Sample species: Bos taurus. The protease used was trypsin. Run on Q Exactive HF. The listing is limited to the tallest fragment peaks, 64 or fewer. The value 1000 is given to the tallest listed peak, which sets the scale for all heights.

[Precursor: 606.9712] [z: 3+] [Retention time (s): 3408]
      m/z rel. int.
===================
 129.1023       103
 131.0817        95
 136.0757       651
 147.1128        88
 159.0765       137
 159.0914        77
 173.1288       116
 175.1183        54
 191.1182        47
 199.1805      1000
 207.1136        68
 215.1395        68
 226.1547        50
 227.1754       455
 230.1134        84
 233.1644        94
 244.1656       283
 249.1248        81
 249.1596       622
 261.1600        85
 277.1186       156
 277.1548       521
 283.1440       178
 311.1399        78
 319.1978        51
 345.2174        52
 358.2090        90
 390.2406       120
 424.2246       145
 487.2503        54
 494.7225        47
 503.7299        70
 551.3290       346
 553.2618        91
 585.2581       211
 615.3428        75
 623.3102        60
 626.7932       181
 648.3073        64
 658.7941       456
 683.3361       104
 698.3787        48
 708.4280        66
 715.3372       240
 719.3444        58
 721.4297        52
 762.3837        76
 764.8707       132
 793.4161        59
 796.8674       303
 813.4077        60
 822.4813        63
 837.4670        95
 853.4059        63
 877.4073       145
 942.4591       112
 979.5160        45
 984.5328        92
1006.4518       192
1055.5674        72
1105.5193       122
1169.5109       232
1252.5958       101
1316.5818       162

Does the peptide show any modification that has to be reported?
Yes. What should be reported: oxidation on M9.

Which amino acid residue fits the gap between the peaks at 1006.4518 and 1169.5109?
Delta = 163.0591; match: tyrosine (Y) (residue mass 163.0633).

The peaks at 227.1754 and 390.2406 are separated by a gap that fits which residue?
Spacing 163.0652 -> tyrosine (Y), residue mass 163.0633.

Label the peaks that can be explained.
129.1023: y1-H2O | 136.0757: Imm-Y | 147.1128: y1 | 199.1805: a2 | 226.1547: y2-H2O | 227.1754: b2 | 233.1644: internal LF-CO | 244.1656: y2 | 249.1596: internal LY-CO | 261.1600: internal LF | 277.1548: internal LY | 283.1440: internal FY-CO | 311.1399: internal FY | 358.2090: y3 | 390.2406: b3 | 424.2246: internal YLF | 487.2503: y4 | 494.7225: y8-H2O 2+ | 503.7299: y8 2+ | 553.2618: y9-CH4SO 2+ | 585.2581: y9 2+ | 615.3428: y5 | 626.7932: y10-CH4SO 2+ | 658.7941: y10 2+ | 683.3361: y11-CH4SO 2+ | 698.3787: y6-CH4SO | 715.3372: y11 2+ | 762.3837: y6 | 764.8707: y12-CH4SO 2+ | 796.8674: y12 2+ | 813.4077: y7-CH4SO | 853.4059: y13 2+ | 877.4073: y7 | 1006.4518: y8 | 1105.5193: y9-CH4SO | 1169.5109: y9 | 1316.5818: y10

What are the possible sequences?
ILYLFYEDM[Oxidation]KENPK
Match confidence: confident, 99%

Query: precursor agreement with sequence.
With a calculated m/z of 606.9709, the error comes to +0.4 ppm.

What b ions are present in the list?
b2 and b3.

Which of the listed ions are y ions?
y1, y2, y3, y4, y5, y6, y7, y8, y9, y10, y11, y12 and y13.

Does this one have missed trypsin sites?
1 in total, after K10.